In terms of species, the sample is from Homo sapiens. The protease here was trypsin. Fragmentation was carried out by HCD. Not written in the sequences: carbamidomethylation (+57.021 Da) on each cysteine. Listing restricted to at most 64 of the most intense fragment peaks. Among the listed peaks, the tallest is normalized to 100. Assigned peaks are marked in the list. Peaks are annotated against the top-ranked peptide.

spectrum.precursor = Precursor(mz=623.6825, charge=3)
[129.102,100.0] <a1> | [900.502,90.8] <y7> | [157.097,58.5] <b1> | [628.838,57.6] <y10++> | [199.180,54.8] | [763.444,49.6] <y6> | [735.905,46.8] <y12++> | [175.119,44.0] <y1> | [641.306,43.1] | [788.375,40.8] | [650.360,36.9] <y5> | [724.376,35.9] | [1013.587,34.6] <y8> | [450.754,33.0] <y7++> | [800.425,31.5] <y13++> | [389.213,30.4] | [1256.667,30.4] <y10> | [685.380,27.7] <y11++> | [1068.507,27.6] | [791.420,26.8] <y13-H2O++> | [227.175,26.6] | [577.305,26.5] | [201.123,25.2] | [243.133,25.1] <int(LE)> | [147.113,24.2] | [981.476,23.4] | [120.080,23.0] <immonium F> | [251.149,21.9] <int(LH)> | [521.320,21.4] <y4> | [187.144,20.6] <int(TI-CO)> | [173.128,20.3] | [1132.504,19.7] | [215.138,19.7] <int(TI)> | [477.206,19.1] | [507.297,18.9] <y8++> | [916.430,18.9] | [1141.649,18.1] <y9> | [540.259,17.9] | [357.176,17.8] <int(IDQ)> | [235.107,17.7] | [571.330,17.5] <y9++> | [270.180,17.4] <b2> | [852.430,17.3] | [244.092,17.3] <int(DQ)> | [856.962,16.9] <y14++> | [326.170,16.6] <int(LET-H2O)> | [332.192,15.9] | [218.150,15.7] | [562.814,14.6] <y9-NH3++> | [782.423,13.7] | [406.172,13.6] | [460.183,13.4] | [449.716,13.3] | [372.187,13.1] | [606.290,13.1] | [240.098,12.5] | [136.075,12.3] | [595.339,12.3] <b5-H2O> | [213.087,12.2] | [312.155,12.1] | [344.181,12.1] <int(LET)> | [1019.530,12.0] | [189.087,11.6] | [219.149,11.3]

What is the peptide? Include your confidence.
{"[Carbamyl]-LLETIDQLHLEFAKR": "very high"}

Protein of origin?
Alpha-actinin-2 (ACTN2, P35609), residues 510 to 524.